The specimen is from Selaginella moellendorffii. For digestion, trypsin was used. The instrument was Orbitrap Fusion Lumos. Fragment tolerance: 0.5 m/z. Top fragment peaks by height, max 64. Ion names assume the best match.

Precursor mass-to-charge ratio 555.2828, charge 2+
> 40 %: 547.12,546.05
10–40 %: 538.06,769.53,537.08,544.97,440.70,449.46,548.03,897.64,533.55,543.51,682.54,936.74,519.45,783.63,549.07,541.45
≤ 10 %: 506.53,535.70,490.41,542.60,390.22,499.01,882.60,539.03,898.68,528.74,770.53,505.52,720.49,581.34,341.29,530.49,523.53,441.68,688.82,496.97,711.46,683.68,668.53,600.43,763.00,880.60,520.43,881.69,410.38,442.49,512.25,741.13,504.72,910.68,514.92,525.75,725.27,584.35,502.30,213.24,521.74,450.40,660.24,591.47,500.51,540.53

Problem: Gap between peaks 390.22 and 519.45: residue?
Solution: A gap of 129.23 fits glutamate (E), residue mass 129.04.

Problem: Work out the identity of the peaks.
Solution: y3 +SQR (390.22), y4 +E (519.45), y5 +Y (682.54), y6 +S (769.53), y7 +Q (897.64), y7²⁺ (449.46), b2 +VL (213.24), b3 +Q (341.29), b5 +SY (591.47), b6 +E (720.49), y4-NH3 (502.30), y7-NH3 (880.60), b4-H2O (410.38), prec-H2O²⁺ (546.05), y4 isotope (520.43), y5 isotope (683.68), y6 isotope (770.53), y7 isotope (898.68)

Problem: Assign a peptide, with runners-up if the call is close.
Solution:
1. VLQSYESQR [0.99]

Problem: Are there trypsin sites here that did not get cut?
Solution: Zero.

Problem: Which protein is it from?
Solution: Zeaxanthin epoxidase, chloroplastic (Zep1-1, D8RMD9), residues 425 to 433; it is shared, with other genes numbering 1.